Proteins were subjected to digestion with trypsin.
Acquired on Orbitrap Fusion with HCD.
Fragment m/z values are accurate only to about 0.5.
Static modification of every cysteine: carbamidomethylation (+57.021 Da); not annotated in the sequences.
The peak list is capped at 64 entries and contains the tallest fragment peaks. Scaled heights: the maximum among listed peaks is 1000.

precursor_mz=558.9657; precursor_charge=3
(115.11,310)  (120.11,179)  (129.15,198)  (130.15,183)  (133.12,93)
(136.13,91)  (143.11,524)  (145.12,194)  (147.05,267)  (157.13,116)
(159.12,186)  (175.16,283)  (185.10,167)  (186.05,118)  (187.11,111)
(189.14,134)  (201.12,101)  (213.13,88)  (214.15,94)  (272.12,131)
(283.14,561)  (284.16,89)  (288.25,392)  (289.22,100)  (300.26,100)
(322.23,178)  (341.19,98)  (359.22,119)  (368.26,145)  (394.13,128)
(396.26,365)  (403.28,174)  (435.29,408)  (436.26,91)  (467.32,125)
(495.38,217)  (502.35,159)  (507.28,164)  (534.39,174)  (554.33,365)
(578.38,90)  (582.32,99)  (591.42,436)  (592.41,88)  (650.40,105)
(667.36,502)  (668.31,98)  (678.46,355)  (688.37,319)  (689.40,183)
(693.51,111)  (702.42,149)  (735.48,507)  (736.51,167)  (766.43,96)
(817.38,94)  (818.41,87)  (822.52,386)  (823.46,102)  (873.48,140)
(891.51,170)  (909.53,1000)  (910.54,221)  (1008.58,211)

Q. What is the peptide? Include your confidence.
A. AAEPGQIVSSGSGVLFR (99%)

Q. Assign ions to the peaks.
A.
115.11  a2
120.11  immonium F
143.11  b2
157.13  y1-18
175.16  y1
272.12  b3
322.23  y2
341.19  a4
368.26  y7^2
435.29  y3
436.26  y3 13C
534.39  y4
554.33  b6
591.42  y5
592.41  y5 13C
650.40  b7-17
667.36  b7
668.31  b7 13C
678.46  y6
702.42  y14^2
735.48  y7
736.51  y7 13C
766.43  b8
822.52  y8
823.46  y8 13C
891.51  y9-18
909.53  y9
910.54  y9 13C
1008.58  y10

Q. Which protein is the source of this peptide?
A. Efflux RND transporter periplasmic adaptor subunit (HKX05_15930, A0A7Y7QW34, Sphingomonas sanguinis), residues 214 to 230; it is shared, with other genes numbering 4.